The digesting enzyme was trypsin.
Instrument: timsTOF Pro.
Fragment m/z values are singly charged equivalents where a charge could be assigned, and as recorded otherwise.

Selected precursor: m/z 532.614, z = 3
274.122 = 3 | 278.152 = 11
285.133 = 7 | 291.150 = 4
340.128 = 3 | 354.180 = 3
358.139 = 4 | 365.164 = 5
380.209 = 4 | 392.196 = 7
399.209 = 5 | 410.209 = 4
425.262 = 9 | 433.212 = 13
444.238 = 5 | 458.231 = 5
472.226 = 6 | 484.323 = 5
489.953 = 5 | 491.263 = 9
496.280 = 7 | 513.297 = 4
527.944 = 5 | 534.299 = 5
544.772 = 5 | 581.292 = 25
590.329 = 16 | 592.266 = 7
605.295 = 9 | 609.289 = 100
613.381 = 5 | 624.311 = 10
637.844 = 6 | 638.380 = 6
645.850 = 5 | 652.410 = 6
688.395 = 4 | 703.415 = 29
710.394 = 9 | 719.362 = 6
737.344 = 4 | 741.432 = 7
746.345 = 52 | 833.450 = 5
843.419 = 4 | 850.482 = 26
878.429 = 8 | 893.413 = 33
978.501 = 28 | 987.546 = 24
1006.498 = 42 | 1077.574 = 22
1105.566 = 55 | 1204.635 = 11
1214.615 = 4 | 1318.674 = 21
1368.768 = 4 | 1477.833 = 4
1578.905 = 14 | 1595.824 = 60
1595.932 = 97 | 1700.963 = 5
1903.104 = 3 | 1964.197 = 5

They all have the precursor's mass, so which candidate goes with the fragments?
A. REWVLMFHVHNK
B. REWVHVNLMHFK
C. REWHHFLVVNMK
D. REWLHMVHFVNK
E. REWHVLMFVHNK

Select C (REWHHFLVVNMK).

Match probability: 99%
Peak annotations:
mz,ion
278.152,y2
285.133,HF internal
365.164,b5-17^2
392.196,y3
444.238,a3
472.226,b3
491.263,y4
544.772,b8-17^2
581.292,a4
590.329,y5
592.266,b4-17
609.289,b4
703.415,y6
746.345,b5
833.450,y7-17
850.482,y7
893.413,b6
978.501,a7
987.546,y8
1006.498,b7
1077.574,a8
1105.566,b8
1204.635,b9
1318.674,b10
1595.824,precursor